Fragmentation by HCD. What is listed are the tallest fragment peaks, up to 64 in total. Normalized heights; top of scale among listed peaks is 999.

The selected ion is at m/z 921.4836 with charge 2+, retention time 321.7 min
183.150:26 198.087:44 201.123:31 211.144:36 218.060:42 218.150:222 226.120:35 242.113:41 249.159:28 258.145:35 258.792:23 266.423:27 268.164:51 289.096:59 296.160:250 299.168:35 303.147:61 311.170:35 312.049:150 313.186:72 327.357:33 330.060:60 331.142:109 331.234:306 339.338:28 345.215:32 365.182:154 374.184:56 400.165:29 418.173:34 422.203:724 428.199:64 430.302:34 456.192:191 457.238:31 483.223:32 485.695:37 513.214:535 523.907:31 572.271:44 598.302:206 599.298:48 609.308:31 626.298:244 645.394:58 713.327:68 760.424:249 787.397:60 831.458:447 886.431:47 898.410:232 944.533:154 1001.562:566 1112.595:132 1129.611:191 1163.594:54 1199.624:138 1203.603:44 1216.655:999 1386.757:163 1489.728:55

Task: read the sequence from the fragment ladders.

Neutral mass 1840.953 Da (precursor m/z 921.4836, 2+).

y ions in order from the C-terminus, measured from water plus a proton (19.018):
y2 218.150: +199.132 = perhaps A + K (order unknown)
y3 331.234: +113.084 = L/I
y4 430.302: +99.068 = V
y6 645.394: +215.092 = perhaps N + T, or Q + S (order unknown)
y7 760.424: +115.030 = D
y8 831.458: +71.034 = A
y9 944.533: +113.075 = L/I
y10 1001.562: +57.029 = G
y11 1129.611: +128.049 = Q
y12 1216.655: +87.044 = S
y14 1386.757: +170.102 = perhaps A + V, or G + L/I (order unknown)
End of the y ladder to MH+: 455.20 = a gap of unknown composition

b series (read from the N-terminus; start 1.007, a proton):
b(n) 296.160: +295.153 = a gap of unknown composition
b(n) 456.192: +160.032 = C(+57.02)
b(n) 513.214: +57.022 = G
b(n) 626.298: +113.084 = L/I
b(n) 713.327: +87.029 = S
b(n) 898.410: +185.083 = perhaps A + N, or G + Q (order unknown)

Putting the steps together: {295.153}C(cam)GLSQGLAD{215.092}VL{199.132}. This is not a full sequence. L = Leu or Ile.

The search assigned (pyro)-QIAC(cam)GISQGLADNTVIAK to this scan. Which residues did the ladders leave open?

295.153: (pyro)-QIA, 295.153 by calculation
215.092: NT, 215.091 by calculation
199.132: AK, 199.132 by calculation
Whole peptide: calculated 1840.935 Da, measured 1840.953.

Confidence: 99%
Fragment annotation: 201.12 -> y2-NH3; 218.06 -> internal-C(cam)G; 218.15 -> y2; 258.15 -> internal-GIS; 268.16 -> a3; 289.10 -> internal-AC(cam)G; 296.16 -> b3; 331.14 -> internal-C(cam)GI; 331.23 -> y3; 418.17 -> internal-C(cam)GIS; 428.20 -> a4; 430.30 -> y4; 456.19 -> b4; 513.21 -> b5; 598.30 -> a6; 626.30 -> b6; 645.39 -> y6; 713.33 -> b7; 760.42 -> y7; 831.46 -> y8; 898.41 -> b9; 944.53 -> y9; 1001.56 -> y10; 1112.60 -> y11-NH3; 1129.61 -> y11; 1199.62 -> y12-NH3; 1216.66 -> y12; 1386.76 -> y14